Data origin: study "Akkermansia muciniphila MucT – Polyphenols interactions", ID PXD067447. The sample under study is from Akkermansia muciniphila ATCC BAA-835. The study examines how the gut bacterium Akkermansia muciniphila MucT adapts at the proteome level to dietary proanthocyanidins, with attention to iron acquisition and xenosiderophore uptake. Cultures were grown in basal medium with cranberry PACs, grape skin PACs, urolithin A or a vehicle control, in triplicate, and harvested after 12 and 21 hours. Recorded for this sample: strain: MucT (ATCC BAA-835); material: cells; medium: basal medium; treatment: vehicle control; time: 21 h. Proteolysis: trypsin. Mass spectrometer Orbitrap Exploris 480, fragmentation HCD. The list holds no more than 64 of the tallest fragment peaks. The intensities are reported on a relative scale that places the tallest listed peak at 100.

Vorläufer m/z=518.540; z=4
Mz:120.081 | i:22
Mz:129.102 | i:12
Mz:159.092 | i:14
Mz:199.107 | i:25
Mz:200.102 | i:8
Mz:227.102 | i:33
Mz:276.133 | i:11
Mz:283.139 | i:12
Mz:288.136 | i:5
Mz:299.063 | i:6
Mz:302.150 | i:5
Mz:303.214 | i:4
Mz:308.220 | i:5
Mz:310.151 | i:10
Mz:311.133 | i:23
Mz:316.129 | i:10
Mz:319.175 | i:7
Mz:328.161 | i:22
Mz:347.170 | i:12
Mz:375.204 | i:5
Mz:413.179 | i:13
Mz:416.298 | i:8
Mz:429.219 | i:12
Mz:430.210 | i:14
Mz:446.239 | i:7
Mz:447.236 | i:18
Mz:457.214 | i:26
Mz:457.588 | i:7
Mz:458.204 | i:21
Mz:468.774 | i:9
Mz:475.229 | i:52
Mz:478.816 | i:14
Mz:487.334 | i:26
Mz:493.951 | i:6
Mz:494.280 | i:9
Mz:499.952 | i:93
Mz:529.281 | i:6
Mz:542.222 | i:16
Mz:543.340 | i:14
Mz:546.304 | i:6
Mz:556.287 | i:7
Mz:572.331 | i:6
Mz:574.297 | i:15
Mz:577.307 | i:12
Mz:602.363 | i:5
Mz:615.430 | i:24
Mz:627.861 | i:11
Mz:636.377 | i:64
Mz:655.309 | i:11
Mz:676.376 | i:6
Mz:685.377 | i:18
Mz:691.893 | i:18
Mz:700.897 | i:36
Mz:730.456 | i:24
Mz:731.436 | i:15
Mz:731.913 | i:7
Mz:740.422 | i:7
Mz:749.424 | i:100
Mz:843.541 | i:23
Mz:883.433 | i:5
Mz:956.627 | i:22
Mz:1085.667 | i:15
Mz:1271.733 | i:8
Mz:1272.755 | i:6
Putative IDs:
1) QAGAFVPEWELLDKAIRK (0.99)
Modifications: none
Chemical formula: C96H151N25O26
Explained intensity: 83%
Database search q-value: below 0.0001
Protein match: 2-dehydropantoate 2-reductase (Amuc_1859, B2UN62)
Organism: Akkermansia muciniphila
Residues the ladder does not order: Q1-A2, G3-A4, R17-K18
Annotation:
imm F 120.08
y(1)-H2O 129.10
imm W 159.09
int. PE-CO 199.11
b(2) 200.10
int. PE 227.10
int. GAF 276.13
int. EW-CO 288.14
y(2) 303.21
y(5)^2 308.22
b(4)-H2O 310.15
b(4)-NH3 311.13
int. EW 316.13
b(4) 328.16
int. AGAF 347.17
int. GAFV 375.20
int. PEW 413.18
y(3) 416.30
a(5) 447.24
b(5)-H2O 457.21
b(5)-NH3 458.20
b(5) 475.23
y(8)^2 478.82
y(4) 487.33
y(12)^3 499.95
int. PEWE 542.22
y(9)^2 543.34
a(6) 546.30
b(6)-H2O 556.29
b(6) 574.30
y(5) 615.43
y(10)-NH3^2 627.86
y(10)^2 636.38
int. PEWEL 655.31
y(11)-H2O^2 691.89
y(11)^2 700.90
y(6) 730.46
y(12)-H2O^2 740.42
y(12)^2 749.42
y(7) 843.54
y(8) 956.63
y(9) 1085.67